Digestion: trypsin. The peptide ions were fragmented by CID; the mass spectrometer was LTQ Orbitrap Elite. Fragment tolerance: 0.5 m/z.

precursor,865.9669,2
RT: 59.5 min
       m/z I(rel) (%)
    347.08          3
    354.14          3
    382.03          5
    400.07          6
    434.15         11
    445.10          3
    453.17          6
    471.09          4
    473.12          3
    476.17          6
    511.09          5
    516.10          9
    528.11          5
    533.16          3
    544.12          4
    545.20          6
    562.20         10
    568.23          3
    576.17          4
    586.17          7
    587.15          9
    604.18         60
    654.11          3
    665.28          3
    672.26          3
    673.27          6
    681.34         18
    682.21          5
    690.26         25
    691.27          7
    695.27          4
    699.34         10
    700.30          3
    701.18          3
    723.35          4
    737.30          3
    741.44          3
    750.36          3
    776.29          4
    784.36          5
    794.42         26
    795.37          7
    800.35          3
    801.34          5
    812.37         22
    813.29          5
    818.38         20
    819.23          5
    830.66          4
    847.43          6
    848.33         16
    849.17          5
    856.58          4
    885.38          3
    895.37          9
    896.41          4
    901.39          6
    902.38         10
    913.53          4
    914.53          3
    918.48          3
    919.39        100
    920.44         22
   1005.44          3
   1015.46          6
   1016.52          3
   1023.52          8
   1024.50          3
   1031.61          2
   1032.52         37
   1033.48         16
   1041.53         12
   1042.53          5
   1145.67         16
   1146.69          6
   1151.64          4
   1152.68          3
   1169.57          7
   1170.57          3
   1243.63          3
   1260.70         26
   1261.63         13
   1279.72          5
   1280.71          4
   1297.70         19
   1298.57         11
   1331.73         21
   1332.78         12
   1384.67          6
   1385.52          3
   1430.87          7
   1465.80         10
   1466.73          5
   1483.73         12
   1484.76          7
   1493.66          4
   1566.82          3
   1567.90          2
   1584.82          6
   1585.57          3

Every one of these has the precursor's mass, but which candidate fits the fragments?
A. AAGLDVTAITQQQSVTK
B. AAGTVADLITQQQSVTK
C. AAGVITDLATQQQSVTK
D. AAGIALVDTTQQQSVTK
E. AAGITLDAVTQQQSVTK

Option B, AAGTVADLITQQQSVTK.

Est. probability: 99%
Peak identities:
y3: 347.08
y4: 434.15
y5: 562.20
y6: 690.26
y7: 818.38
y8: 919.39
y9: 1032.52
y10: 1145.67
y11: 1260.70
y12: 1331.73
y13: 1430.87
b5: 400.07
b6: 471.09
b7: 586.17
b8: 699.34
b9: 812.37
b10: 913.53
b11: 1041.53
b12: 1169.57
b13: 1297.70
b14: 1384.67
b15: 1483.73
b16: 1584.82
y5-NH3: 545.20
y6-H2O: 672.26
y6-NH3: 673.27
y7-H2O: 800.35
y7-NH3: 801.34
y8-H2O: 901.39
y8-NH3: 902.38
y9-NH3: 1015.46
y11-NH3: 1243.63
b5-H2O: 382.03
b6-H2O: 453.17
b7-H2O: 568.23
b8-H2O: 681.34
b9-H2O: 794.42
b10-H2O: 895.37
b11-H2O: 1023.52
b12-H2O: 1151.64
b13-H2O: 1279.72
b15-H2O: 1465.80
b16-H2O: 1566.82
b8-H2O isotope: 682.21
y6 isotope: 691.27
b8 isotope: 700.30
b9-H2O isotope: 795.37
b9 isotope: 813.29
y7 isotope: 819.23
b10-H2O isotope: 896.41
b10 isotope: 914.53
y8 isotope: 920.44
y9-NH3 isotope: 1016.52
y9 isotope: 1033.48
b11 isotope: 1042.53
y10 isotope: 1146.69
b12 isotope: 1170.57
y11 isotope: 1261.63
b13 isotope: 1298.57
y12 isotope: 1332.78
b14 isotope: 1385.52
b15 isotope: 1484.76